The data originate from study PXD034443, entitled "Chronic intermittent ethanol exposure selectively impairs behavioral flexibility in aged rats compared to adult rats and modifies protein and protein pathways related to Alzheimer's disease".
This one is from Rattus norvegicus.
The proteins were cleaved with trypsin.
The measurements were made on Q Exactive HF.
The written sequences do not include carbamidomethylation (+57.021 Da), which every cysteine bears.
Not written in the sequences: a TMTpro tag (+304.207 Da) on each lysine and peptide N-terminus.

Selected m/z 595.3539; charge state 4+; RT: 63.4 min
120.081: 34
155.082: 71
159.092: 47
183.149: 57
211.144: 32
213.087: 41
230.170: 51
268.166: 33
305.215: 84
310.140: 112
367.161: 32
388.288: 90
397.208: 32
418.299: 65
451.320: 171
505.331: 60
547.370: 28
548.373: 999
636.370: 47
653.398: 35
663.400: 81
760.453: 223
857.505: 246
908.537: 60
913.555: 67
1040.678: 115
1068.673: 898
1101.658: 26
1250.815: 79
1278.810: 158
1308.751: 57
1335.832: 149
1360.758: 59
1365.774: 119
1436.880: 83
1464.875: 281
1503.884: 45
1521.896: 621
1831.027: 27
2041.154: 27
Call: LSMKPLGEGPPDPK
ID confidence: confident
Modified residues: only the fixed ones
Molecular formula: C89[13C]21H183N19[15N]6O29S
Theoretical neutral mass: 2377.3861 Da
Precursor error: +0.2 ppm
Explained intensity: 87%
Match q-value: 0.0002
Organism: Rattus norvegicus
Measured neutral mass: 2377.386 Da
Identified fragments:
- y2, 548.373
- b4, 1068.673
- b9, 1521.896
- b8, 1464.875
- y5, 857.505
- y4, 760.453
- y1, 451.320
- b6, 1278.810
- b7, 1335.832
- a4, 1040.678
- internal-PPD, 310.140
- cleaved tag, 305.215
- a8, 1436.880
- y3, 663.400
- a6, 1250.815
- internal-GP, 155.082
- b1, 418.299
- b2, 505.331
- internal-PL-28, 183.149
- b3, 636.370
- b9-18, 1503.884
- internal-PD, 213.087
- internal-PLG, 268.166
- internal-GPPD, 367.161
- internal-PLGE, 397.208
- internal-PL, 211.144
- b12, 1831.027